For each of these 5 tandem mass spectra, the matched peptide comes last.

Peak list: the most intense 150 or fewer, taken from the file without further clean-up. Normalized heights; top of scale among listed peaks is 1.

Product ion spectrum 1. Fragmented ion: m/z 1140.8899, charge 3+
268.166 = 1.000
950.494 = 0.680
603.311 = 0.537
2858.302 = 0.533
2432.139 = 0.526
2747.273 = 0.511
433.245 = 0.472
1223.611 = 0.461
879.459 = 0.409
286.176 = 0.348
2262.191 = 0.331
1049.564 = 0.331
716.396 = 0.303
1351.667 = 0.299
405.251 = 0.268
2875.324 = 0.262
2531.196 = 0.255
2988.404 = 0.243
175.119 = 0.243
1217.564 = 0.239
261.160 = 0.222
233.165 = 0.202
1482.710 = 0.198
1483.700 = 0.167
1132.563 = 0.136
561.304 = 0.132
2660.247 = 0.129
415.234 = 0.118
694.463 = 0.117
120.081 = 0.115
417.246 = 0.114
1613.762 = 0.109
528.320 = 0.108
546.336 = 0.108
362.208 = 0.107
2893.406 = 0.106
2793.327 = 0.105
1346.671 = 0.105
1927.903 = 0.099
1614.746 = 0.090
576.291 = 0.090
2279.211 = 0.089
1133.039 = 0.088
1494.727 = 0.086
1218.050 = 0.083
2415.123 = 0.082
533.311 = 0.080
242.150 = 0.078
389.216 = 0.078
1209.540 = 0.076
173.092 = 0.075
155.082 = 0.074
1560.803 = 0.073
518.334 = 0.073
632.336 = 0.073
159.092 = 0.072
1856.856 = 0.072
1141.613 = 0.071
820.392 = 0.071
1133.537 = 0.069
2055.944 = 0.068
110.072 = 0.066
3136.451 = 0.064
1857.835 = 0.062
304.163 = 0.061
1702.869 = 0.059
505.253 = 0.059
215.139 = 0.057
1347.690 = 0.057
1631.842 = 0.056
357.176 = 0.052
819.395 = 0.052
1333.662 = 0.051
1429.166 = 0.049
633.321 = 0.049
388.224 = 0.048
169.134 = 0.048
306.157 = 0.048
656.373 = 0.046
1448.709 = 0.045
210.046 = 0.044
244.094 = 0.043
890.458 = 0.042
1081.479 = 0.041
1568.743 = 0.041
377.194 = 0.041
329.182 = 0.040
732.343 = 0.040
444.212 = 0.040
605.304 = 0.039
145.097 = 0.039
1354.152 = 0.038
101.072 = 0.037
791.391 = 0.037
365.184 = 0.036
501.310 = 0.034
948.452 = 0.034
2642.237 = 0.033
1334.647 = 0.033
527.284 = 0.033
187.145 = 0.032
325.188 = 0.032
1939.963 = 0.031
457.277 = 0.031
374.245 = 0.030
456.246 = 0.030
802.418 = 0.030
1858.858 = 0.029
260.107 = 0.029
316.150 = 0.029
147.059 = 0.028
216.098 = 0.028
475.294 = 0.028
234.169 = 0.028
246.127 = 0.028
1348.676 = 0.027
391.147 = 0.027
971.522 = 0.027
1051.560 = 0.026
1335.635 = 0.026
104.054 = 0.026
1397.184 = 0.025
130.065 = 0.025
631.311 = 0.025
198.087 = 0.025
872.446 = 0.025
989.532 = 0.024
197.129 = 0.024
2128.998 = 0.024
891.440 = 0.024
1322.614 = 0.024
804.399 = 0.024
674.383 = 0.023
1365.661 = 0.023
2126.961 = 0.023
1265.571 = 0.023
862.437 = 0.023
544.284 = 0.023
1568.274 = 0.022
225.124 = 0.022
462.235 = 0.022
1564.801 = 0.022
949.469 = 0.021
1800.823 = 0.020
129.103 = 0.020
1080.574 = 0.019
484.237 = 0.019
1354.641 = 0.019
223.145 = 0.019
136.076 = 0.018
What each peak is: 175.119: y1+ +R, 304.163: y2+ +E, 417.246: y3+ +L, 603.311: y5+ +GE, 716.396: y6+ +I, 879.459: y7+ +Y, 950.494: y8+ +A, 1049.564: y9+ +V, 1223.611: y10+ +C[+71.0371], 1351.667: y11+ +Q, 1482.710: y12+ +M, 1613.762: y13+ +M, 1856.856: y15+ +GW, 1927.903: y16+ +A, 2055.944: y17+ +Q, 2432.139: y21+, 2531.196: y22+ +V, 2660.247: y23+ +E, 2747.273: y24+ +S, 2988.404: y26+ +IQ, 1494.727: y26++, 173.092: b2+ +AT, 286.176: b3+ +L, 433.245: b4+ +F, 546.336: b5+ +I, 674.383: b6+ +Q, 890.458: b8+ +SE, 989.532: b9+ +V, 1564.801: b15+, 862.437: y7-NH3+, 1333.662: y11-H2O+, 1334.647: y11-NH3+, 2415.123: y21-NH3+, 2642.237: y23-H2O+, 155.082: b2-H2O+, 268.166: b3-H2O+, 415.234: b4-H2O+, 528.320: b5-H2O+, 656.373: b6-H2O+, 872.446: b8-H2O+, 971.522: b9-H2O+, 802.418: b16-H2O++, 145.097: a2+, 405.251: a4+, 518.334: a5+, 169.134: VP-CO internal, 187.145: TL-CO internal, 197.129: VP internal, 198.087: QS-H2O internal, 215.139: TL internal, 216.098: QS internal, 233.165: LF-CO internal, 242.150: IQ internal, 260.107: MQ internal, 261.160: LF internal, 306.157: PAH internal, 316.150: SEV internal, 329.182: IQS internal, 362.208: TLF internal, 374.245: LFI internal, 377.194: PAHA internal, 389.216: FIQ internal, 391.147: MMQ internal, 444.212: QSEV internal, 475.294: TLFI internal, 505.253: PAHAQ internal, 576.291: PAHAQA internal, 101.072: Q immonium, 104.054: M immonium, 110.072: H immonium, 120.081: F immonium, 136.076: Y immonium, 159.092: W immonium, 234.169: LF-CO internal M+1
Match: ATLFIQSEVPAHAQAGWMMQC[+71.0371]VAYIGELER
Assignment confidence: fairly confident
Neutral mass: 3419.648 Da

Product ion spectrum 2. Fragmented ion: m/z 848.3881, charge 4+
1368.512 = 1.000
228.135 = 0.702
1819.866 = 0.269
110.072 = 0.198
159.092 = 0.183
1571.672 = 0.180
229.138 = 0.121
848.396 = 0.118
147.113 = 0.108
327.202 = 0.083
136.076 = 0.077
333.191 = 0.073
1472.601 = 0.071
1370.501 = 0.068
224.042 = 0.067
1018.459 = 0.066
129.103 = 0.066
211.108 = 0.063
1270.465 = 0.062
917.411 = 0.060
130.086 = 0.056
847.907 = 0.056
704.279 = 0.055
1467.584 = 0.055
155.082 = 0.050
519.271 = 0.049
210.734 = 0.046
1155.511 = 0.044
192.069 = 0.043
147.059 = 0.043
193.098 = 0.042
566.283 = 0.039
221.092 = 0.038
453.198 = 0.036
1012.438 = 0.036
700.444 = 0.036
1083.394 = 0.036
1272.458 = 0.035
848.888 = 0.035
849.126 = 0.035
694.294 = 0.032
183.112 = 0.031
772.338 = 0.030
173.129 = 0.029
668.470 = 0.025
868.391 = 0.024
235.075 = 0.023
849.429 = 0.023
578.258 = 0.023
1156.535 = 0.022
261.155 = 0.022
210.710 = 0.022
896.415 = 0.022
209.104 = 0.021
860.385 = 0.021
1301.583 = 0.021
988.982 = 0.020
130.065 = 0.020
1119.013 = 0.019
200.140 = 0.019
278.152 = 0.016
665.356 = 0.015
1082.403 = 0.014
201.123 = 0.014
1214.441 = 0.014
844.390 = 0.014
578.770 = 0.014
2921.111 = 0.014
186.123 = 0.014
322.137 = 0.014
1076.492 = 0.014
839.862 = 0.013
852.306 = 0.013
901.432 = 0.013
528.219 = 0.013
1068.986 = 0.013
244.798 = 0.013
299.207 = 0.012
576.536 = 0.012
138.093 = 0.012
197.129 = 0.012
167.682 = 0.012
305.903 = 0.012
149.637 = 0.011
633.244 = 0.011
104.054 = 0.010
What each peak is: 147.113: y1+ +K, 333.191: y2+ +W, 519.271: y3+ +W, 860.385: y6+ +PED, 917.411: y7+ +G, 1018.459: y8+ +T, 1155.511: y9+ +H, 578.258: y9++, 1819.866: y15+, 896.415: y23+++, 221.092: b2+ +GY, 322.137: b3+ +T, 633.244: b5+ +C[+71.0371]H, 704.279: b6+ +A, 1472.601: b13+, 1571.672: b14+ +V, 1012.438: b18++, 1068.986: b19++ +L, 844.390: b23+++, 129.103: y1-H2O+, 130.086: y1-NH3+, 901.432: y15-H2O++, 193.098: a2+, 453.198: PPEE internal, 566.283: PPEEL internal, 110.072: H immonium, 136.076: Y immonium, 159.092: W immonium
Match: GYTC[+71.0371]HAPQYEGHGVPPEELVHTGPEDWWK
Assignment confidence: fairly confident
Neutral mass: 3389.523 Da

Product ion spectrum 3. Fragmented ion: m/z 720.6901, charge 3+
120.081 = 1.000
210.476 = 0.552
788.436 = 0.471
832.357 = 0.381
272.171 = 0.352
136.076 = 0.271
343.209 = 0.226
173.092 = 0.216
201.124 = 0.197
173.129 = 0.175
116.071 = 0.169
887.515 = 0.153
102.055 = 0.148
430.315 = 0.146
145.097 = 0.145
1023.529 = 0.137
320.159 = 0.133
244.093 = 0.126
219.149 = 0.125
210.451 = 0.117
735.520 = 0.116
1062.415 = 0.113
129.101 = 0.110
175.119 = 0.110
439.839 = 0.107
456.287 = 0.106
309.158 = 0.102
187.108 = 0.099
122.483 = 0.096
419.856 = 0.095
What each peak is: 175.119: y1+ +R, 272.171: y2+ +P, 343.209: y3+ +A, 456.287: y4+ +L, 788.436: y7+ +GFQ, 887.515: y8+ +V, 201.124: b2+ +LS, 173.129: a2+, 244.093: NE internal, 102.055: E immonium, 120.081: F immonium
Match: LSGGDIGEANEETVGFQLAPR
Assignment confidence: fairly confident
Neutral mass: 2159.048 Da

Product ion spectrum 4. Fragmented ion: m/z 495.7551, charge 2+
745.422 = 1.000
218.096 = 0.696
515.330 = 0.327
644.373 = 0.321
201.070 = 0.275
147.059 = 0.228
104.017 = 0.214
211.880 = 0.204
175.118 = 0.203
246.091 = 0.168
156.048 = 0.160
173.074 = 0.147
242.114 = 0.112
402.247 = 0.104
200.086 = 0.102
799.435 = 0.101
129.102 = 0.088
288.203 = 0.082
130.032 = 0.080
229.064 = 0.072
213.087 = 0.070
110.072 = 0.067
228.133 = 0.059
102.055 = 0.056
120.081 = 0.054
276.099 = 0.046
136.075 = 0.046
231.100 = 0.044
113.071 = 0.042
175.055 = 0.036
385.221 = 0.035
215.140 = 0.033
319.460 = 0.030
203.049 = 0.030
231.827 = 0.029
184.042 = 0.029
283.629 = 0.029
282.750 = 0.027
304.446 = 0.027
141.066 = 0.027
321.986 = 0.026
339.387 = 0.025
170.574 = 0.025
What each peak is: 175.118: y1+ +R, 288.203: y2+ +I, 402.247: y3+ +N, 515.330: y4+ +L, 644.373: y5+ +E, 745.422: y6+ +T, 246.091: b2+ +AC[+71.0371], 385.221: y3-NH3+, 218.096: a2+, 213.087: TE-H2O internal, 228.133: LN internal, 231.100: TE internal, 276.099: C[+71.0371]T internal, 102.055: E immonium
Match: AC[+71.0371]TELNIR
Assignment confidence: fairly confident
Neutral mass: 989.496 Da

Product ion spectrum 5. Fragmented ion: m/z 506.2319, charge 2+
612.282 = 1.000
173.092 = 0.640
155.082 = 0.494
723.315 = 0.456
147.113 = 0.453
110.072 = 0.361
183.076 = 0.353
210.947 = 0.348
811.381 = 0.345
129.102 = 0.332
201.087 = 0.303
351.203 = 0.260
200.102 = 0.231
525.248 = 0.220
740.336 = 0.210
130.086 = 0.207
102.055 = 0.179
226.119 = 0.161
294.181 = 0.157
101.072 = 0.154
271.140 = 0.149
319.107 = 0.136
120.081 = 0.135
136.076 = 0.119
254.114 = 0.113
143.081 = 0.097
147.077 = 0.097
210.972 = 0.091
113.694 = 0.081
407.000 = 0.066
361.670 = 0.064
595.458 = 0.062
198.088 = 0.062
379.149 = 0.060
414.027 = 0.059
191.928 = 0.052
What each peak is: 147.113: y1+ +K, 294.181: y2+ +F, 351.203: y3+ +G, 525.248: y4+ +C[+71.0371], 612.282: y5+ +S, 740.336: y6+ +Q, 811.381: y7+ +A, 201.087: b2+ +EA, 129.102: y1-H2O+, 130.086: y1-NH3+, 723.315: y6-NH3+, 361.670: y6-H2O++, 183.076: b2-H2O+, 254.114: b3-H2O+, 102.055: a1+, 173.092: a2+, 143.081: AA internal, 200.102: AQ internal, 271.140: AAQ internal, 319.107: SC[+71.0371]G internal, 101.072: Q immonium, 120.081: F immonium
Match: EAAQSC[+71.0371]GFK
Assignment confidence: fairly confident
Neutral mass: 1010.449 Da

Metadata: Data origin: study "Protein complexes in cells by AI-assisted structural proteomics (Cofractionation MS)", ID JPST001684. Sample source (organism): Bacillus subtilis subsp. subtilis str. 168. Proteins were subjected to digestion with trypsin. Measurements were performed with Q Exactive as the instrument.